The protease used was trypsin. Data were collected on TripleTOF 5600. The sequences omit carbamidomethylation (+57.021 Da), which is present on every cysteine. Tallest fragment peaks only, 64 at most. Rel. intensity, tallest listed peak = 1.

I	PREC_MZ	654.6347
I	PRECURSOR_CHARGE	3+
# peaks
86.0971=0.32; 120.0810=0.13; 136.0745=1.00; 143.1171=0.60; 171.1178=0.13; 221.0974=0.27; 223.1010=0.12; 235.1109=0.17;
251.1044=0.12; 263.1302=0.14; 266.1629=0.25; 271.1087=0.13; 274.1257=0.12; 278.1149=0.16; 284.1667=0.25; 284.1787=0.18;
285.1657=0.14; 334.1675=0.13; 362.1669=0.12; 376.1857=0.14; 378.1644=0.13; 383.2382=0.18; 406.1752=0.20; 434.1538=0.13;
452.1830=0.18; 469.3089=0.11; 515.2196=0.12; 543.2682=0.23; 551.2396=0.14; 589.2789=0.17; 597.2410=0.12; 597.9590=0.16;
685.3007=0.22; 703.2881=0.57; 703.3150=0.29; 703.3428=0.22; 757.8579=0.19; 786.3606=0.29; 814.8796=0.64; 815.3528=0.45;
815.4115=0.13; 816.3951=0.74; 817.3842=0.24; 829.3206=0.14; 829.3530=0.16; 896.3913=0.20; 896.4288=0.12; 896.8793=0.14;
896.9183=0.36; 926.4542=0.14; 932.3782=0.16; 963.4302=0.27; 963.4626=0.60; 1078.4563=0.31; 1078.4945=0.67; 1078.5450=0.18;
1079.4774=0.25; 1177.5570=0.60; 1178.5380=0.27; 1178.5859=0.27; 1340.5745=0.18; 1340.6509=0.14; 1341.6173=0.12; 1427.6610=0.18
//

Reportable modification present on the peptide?
No modifications to list.

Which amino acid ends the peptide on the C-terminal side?
Lysine, symbol K.

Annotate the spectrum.
- 86.0971: immonium L/I
- 120.0810: immonium F
- 136.0745: immonium Y
- 143.1171: a2
- 251.1044: internal SY
- 266.1629: y2-H2O
- 274.1257: internal LC
- 278.1149: internal YGG
- 284.1667: y2
- 383.2382: y3
- 434.1538: internal LCC
- 543.2682: y4
- 589.2789: y9 2+
- 703.2881: y5
- 757.8579: y12 2+
- 786.3606: y13 2+
- 814.8796: y14 2+
- 816.3951: y6
- 896.3913: y15 2+
- 963.4626: y7
- 1078.4945: y8
- 1177.5570: y9
- 1427.6610: y11

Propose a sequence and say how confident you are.
  GLYGGSSYVDFLCCVHK [almost certain, 99%]

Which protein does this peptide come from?
Protein transport protein Sec24D (SEC24D, O94855), residues 1009 to 1025.

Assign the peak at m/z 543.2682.
The identity of the m/z 543.2682 peak is y4: the last 4 residues (CVHK), charge 1+.

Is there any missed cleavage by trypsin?
No, none.

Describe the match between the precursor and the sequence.
Computed m/z 654.6343, giving +0.6 ppm error.